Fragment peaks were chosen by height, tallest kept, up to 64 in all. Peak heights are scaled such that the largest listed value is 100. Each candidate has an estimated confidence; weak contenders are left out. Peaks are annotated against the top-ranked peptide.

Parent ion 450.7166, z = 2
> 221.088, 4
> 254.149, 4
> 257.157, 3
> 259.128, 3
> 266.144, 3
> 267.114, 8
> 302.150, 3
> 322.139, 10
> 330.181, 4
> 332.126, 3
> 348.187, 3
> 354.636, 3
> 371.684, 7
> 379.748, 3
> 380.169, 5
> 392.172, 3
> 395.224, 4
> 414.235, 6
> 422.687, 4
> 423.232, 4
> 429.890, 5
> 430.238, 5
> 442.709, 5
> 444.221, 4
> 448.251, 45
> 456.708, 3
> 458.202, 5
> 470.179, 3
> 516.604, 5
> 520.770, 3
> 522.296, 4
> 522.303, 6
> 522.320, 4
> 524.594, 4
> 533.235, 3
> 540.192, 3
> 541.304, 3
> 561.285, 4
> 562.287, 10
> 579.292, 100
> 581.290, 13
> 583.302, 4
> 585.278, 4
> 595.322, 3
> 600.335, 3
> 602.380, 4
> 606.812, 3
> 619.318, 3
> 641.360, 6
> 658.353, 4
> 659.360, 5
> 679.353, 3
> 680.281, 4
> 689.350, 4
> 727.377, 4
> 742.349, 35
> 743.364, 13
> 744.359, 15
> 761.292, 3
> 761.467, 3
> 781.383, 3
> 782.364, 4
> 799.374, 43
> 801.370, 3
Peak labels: y(4) 448.25; y(5) +M 579.29; y(6) +Y 742.35; y(6)(2+) 371.68; y(7) +G 799.37; b(3) +TGY 322.14; y(2)-NH3 257.16; y(4)-H2O 430.24; y(5)-H2O 561.29
Match: TGYMSSVR
Confidence in the match: firm
Modifications: none; Error: +1.7 ppm; Cleavages seen: 4 of 7; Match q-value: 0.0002; Taxon: Phocaeicola dorei; Observed mass: 899.419 Da; Order not shown by the fragments: S5-R8

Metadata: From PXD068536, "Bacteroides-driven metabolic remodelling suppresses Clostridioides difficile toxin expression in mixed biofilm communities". The biological material was derived from Phocaeicola dorei CL02T00C15. Enzyme: trypsin. The peptides were measured on timsTOF Pro.